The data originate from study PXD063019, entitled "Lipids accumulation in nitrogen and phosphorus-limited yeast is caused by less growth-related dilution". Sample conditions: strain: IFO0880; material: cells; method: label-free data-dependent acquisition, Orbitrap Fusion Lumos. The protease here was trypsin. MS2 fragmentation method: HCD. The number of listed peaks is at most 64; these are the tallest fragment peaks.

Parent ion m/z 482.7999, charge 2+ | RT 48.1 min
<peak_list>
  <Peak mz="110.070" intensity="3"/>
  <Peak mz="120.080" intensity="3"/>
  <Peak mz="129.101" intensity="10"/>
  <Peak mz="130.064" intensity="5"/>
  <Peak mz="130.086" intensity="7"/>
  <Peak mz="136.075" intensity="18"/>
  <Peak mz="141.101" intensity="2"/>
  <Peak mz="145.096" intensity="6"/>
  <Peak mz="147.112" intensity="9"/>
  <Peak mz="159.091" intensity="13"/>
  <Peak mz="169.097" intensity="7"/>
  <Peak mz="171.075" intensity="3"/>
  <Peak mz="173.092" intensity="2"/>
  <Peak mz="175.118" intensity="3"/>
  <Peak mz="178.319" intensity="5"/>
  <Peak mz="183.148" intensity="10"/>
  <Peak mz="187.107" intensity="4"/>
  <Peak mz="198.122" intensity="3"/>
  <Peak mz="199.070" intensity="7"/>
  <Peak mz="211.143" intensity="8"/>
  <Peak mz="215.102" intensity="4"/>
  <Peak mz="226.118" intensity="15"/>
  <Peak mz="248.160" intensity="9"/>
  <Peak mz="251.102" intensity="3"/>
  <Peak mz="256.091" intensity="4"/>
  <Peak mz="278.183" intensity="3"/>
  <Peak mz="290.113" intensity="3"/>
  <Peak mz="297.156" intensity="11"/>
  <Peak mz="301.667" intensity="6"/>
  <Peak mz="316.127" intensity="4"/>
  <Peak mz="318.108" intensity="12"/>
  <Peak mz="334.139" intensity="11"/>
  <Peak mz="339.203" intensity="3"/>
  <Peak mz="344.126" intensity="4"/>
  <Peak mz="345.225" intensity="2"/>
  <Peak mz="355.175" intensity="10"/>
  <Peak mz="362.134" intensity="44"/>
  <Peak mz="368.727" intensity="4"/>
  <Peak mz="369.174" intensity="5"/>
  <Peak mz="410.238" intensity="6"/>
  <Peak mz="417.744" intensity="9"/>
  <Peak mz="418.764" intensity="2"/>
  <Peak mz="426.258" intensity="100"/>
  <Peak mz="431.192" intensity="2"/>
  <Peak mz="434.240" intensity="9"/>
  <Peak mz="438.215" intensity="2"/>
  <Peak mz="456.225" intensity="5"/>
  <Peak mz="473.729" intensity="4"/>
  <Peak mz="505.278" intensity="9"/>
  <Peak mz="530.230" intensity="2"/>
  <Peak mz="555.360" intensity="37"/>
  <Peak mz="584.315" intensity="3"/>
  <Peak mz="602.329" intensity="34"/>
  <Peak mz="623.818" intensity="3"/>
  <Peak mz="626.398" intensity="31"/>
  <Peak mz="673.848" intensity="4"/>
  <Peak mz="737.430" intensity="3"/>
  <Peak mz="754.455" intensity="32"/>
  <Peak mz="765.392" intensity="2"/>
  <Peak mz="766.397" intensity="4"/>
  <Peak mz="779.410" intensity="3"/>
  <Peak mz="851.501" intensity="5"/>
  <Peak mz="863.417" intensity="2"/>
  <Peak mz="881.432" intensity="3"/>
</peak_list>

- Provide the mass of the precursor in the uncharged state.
  963.585 Da. Working: subtract the proton mass 1.00728 from the m/z, then multiply by 2.

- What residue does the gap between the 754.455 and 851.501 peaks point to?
  The gap equals 97.046 and corresponds to proline (P), which has a residue mass of 97.053.

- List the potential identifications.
  #1 LPQAPIAVR - 99%

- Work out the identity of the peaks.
  141.101 internal-AP-CO
169.097 internal-AP
175.118 y1
183.148 a2
198.122 internal-PQ-CO
211.143 b2
226.118 internal-PQ
278.183 y5++
297.156 internal-PQA
339.203 b3
345.225 y3
410.238 b4
417.744 y8-NH3++
426.258 y8++
555.360 y5
626.398 y6
737.430 y7-NH3
754.455 y7
851.501 y8

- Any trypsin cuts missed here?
  No missed cleavages.

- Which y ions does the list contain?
  y1, y3, y5, y6, y7 and y8.